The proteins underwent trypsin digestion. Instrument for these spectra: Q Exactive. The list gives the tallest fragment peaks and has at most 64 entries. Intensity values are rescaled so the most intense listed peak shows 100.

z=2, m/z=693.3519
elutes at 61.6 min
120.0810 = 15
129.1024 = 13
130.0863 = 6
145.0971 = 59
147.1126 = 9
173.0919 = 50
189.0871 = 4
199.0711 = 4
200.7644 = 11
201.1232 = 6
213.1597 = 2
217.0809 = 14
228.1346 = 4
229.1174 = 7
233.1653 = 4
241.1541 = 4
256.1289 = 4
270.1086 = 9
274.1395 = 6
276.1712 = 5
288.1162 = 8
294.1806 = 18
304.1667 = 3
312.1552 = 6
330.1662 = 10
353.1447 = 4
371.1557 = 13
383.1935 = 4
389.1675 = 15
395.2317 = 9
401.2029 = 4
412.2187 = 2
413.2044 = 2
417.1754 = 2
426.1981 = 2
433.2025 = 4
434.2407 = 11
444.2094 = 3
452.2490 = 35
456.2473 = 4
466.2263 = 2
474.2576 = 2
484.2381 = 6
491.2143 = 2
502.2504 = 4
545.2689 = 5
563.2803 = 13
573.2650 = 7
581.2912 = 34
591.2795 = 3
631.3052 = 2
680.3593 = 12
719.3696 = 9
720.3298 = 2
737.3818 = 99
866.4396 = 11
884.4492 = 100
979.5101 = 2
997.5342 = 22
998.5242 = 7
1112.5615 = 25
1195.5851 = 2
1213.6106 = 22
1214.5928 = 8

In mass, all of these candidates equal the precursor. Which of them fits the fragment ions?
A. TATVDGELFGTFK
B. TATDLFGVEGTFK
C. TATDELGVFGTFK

TATDLFGVEGTFK, candidate B. Matched b and y ions: 8 for A, 15 for B and 11 for C.

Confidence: 99%
Marked peaks: 884.45 y8, 737.38 y7, 145.10 a2, 173.09 b2, 452.25 y4, 581.29 y5, 1112.56 y10, 997.53 y9, 1213.61 y11, 294.18 y2, 389.17 b4, 120.08 F immonium, 217.08 int(TD), 371.16 b4-18, 129.10 y1-18, 563.28 y5-18, 680.36 y6, 866.44 y8-18, 434.24 y4-18, 330.17 int(TDL), 147.11 y1, 270.11 int(ATD-18), 719.37 y7-18, 395.23 y3, 288.12 int(ATD), 229.12 int(DL), 484.24 b5-18, 312.16 int(TDL-18), 274.14 b3, 201.12 int(DL-28), 130.09 y1-17, 276.17 y2-18, 401.20 int(ATDL), 502.25 b5, 256.13 b3-18, 189.09 int(TD-28), 199.07 int(TD-18), 304.17 int(FGV), 474.26 a5, 631.31 b6-18